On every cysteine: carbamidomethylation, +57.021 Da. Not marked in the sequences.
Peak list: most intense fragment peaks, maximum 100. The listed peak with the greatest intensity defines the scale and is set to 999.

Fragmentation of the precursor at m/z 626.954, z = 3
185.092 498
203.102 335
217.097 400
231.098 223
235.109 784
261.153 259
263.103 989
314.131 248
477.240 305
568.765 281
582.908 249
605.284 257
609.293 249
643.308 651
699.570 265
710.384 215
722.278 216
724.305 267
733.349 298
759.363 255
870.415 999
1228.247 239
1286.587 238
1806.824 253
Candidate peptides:
1. FDTTETTNVHQNETNK (90%)
Elemental formula: C77H119N23O32; Monoisotopic mass: 1877.8391 Da; Explained intensity: 59%; Bonds covered: 6 of 15; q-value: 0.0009; Precursor neutral mass: 1877.840 Da; Residues whose order the peaks leave open: F1-D2, T3-E5, T6-V9, N12-T14, N15-K16
Peak assignments: 185.09 is internal TT-H2O; 203.10 is internal TT; 231.10 is internal TE; 235.11 is a2; 261.15 is y2; 263.10 is b2; 605.28 is y5; 643.31 is y11++; 733.35 is y6; 870.42 is y7

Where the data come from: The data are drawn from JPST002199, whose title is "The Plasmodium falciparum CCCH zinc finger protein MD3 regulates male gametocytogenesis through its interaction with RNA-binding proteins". Experimental condition: organism: Plasmodium falciparum. The protease used was trypsin. Ions fragmented via HCD.